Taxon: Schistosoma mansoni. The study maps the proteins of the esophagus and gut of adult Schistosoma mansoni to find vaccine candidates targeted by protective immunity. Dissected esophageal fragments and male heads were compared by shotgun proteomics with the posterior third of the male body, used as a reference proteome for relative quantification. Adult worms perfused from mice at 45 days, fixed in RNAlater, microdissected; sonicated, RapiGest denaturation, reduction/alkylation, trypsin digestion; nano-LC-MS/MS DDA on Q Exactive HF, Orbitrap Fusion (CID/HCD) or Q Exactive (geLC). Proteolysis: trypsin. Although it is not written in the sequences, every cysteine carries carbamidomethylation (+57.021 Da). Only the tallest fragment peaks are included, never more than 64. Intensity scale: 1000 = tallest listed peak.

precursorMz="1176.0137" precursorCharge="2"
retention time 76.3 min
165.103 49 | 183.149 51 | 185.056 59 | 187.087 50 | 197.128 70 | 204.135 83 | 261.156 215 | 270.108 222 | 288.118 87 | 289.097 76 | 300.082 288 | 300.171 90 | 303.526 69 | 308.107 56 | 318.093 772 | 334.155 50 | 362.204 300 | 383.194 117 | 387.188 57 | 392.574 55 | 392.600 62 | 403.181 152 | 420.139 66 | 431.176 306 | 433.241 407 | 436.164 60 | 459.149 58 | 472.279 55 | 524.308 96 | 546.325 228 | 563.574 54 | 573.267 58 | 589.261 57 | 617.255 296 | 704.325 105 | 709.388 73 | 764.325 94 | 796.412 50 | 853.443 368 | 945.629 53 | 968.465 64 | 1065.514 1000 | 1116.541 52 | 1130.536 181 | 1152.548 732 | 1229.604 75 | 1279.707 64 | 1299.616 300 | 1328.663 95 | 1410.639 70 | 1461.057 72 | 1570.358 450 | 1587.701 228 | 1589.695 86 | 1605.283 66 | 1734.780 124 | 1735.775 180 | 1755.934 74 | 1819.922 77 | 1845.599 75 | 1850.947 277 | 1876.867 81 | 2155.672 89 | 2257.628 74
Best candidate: DSDLWFCQFSPDGSYLATGGK [0.99]
Elemental formula: C105H147N25O35S | Calculated mass: 2350.0212 Da | Intensity explained: 69% | Cleavages seen: 16 of 20 | Organism: Schistosoma mansoni | Measured neutral mass: 2350.013 Da
Ion assignments: [(185.056, "b2-H2O+"), (204.135, "y2+"), (261.156, "y3+"), (270.108, "internal PDG"), (289.097, "internal CQ"), (300.082, "b3-H2O+"), (300.171, "internal LW"), (308.107, "internal FC"), (318.093, "b3+"), (334.155, "internal WF"), (362.204, "y4+"), (403.181, "a4+"), (431.176, "b4+"), (433.241, "y5+"), (436.164, "internal FCQ"), (546.325, "y6+"), (589.261, "a5+"), (617.255, "b5+"), (709.388, "y7+"), (764.325, "b6+"), (796.412, "y8+"), (853.443, "y9+"), (968.465, "y10+"), (1065.514, "y11+"), (1152.548, "y12+"), (1299.616, "y13+"), (1410.639, "y14-NH3+"), (1587.701, "y15+"), (1734.780, "y16+"), (1735.775, "y16+ isotope")]